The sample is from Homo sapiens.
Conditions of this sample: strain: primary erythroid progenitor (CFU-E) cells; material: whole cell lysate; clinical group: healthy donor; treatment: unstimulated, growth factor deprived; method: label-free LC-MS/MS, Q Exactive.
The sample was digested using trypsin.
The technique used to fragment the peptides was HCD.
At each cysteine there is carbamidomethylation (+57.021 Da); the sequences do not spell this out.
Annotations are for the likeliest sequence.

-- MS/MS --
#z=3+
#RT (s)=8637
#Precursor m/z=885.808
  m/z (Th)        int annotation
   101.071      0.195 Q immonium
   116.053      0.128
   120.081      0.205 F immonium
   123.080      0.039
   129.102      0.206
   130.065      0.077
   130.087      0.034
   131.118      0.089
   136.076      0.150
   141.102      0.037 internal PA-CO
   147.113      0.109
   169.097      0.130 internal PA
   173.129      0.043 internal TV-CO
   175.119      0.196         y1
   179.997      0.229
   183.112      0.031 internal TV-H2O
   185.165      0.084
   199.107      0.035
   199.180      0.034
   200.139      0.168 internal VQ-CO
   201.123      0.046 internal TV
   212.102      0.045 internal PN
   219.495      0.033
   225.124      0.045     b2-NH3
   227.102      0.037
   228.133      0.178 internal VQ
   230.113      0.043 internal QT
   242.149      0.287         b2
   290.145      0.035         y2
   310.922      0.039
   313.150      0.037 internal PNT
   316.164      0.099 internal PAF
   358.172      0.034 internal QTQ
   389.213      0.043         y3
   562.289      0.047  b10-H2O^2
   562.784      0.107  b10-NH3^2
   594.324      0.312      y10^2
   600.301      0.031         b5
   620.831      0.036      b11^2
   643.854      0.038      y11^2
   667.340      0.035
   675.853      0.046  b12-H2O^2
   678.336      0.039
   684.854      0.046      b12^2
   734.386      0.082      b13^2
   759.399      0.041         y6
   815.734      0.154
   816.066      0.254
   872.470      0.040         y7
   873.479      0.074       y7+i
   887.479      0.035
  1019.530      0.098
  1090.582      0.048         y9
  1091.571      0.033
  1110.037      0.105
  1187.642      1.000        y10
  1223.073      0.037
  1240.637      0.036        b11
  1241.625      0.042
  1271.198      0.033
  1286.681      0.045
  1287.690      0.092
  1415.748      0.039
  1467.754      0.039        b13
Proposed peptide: LQTQEKPNTTVQVPAFLQELVDR as its M+1 isotope
Probability: 0.85
Runners-up: -
Modifications: none; Molecular formula: C117H192N32O38; Calculated mass: 2653.4075 Da; From protein: Ubiquitin carboxyl-terminal hydrolase 48 (USP48, Q86UV5); Protein's organism: Homo sapiens; Precursor neutral mass: 2654.402 Da (M+1 peak); Order not fixed by the main ion series: L1-Q2, T3-E5, K6-V11, A15-F16, Q18-L20